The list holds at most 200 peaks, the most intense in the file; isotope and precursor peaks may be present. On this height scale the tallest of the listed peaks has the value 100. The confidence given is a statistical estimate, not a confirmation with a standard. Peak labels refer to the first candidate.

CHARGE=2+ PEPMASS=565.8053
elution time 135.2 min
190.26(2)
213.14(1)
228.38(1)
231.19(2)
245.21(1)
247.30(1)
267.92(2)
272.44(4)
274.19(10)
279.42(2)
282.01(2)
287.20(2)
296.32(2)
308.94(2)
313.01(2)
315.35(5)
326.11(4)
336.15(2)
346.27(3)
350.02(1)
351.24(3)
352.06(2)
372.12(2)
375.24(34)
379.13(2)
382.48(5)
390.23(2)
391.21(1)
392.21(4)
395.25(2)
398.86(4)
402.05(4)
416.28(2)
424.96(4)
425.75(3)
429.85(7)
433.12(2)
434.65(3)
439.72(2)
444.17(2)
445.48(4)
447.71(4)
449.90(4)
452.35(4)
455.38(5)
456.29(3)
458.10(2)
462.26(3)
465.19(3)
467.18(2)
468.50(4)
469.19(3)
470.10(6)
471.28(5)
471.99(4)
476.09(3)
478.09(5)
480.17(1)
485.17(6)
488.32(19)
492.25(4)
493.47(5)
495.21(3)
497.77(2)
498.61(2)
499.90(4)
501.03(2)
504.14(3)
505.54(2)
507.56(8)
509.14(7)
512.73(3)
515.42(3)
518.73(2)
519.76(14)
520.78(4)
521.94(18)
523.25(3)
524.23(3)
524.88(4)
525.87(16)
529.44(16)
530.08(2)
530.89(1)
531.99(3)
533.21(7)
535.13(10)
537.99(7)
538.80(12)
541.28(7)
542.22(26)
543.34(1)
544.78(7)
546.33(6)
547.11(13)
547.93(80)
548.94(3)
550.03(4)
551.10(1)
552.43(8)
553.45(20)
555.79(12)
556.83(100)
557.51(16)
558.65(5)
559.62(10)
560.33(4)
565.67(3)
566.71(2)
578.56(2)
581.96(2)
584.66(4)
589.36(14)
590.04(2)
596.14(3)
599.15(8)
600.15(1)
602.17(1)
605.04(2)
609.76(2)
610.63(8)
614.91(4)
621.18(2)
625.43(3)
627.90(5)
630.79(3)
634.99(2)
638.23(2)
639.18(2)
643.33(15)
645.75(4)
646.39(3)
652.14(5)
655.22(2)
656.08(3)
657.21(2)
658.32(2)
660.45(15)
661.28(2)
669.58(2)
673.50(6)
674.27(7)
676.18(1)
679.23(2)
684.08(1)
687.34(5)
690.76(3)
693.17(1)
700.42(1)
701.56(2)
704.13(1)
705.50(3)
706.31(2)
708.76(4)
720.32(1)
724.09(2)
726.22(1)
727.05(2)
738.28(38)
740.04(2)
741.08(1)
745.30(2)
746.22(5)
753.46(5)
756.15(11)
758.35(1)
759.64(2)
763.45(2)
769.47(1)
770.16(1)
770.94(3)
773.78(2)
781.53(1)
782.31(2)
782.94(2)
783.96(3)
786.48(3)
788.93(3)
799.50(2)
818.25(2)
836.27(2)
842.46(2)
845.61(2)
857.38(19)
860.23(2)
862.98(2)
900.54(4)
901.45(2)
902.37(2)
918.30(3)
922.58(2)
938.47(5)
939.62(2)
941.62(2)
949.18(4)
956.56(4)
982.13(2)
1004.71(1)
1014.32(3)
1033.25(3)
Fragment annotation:
  274.19 y2
  375.24 y3
  488.32 y4
  589.36 y5
  660.45 y6
  542.22 b5
  643.33 b6
  857.38 b8
  956.56 b9
  738.28 b7-H2O
  938.47 b9-H2O
  556.83 precursor-H2O^2
  543.34 b5 iso1
  661.28 y6 iso1
  939.62 b9-H2O iso1
What it could be:
  (ac)-AVEEATITVR, probability 99%
Mods: acetylation on the N-terminus
Formula: C48H83N13O18
Bonds covered: 6 of 9

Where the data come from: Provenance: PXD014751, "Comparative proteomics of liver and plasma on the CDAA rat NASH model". Origin (species): Rattus norvegicus. Conditions of this sample: strain: Han Wistar (RjHan:WI); time: 12 weeks on diet; diet: CDAA and CSAA animals mixed in one TMT plex. Proteolytic enzyme: trypsin. The peptide ions were fragmented by CID; the mass spectrometer was Orbitrap Fusion Lumos. Fragment masses are of low resolution, good to about 0.5 m/z.